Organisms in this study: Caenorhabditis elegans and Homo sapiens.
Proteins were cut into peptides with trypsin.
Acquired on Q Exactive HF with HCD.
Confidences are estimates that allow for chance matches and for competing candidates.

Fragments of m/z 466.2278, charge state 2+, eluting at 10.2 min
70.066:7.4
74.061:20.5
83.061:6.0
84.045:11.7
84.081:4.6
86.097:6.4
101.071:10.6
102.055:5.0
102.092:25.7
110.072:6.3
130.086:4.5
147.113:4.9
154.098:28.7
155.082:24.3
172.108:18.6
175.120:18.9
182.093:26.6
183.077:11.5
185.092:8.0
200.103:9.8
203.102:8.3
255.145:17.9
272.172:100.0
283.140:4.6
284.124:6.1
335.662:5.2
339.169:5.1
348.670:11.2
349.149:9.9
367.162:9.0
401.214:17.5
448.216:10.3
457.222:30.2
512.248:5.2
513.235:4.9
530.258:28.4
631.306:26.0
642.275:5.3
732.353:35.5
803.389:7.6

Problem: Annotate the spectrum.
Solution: 175.120 y1 +R; 272.172 y2 +P; 401.214 y3 +E; 530.258 y4 +E; 631.306 y5 +T; 732.353 y6 +T; 803.389 y7 +A; 200.103 b2 +QA; 255.145 y2-17; 512.248 y4-18; 182.093 b2-18; 183.077 b2-17; 283.140 b3-18; 284.124 b3-17; 513.235 b5-18; 642.275 b6-18; 101.071 a1; 172.108 a2; 457.222 p-18^2; 185.092 internal TT-18; 203.102 internal TT; 70.066 immonium P; 74.061 immonium T; 84.045 immonium E-18; 102.055 immonium E

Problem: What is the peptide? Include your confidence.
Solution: QATTEEPR [very strong, 99%]

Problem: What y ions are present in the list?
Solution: y1, y2, y3, y4, y5, y6 and y7.

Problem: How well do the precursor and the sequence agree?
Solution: +0.4 ppm, based on a calculated m/z of 466.2276.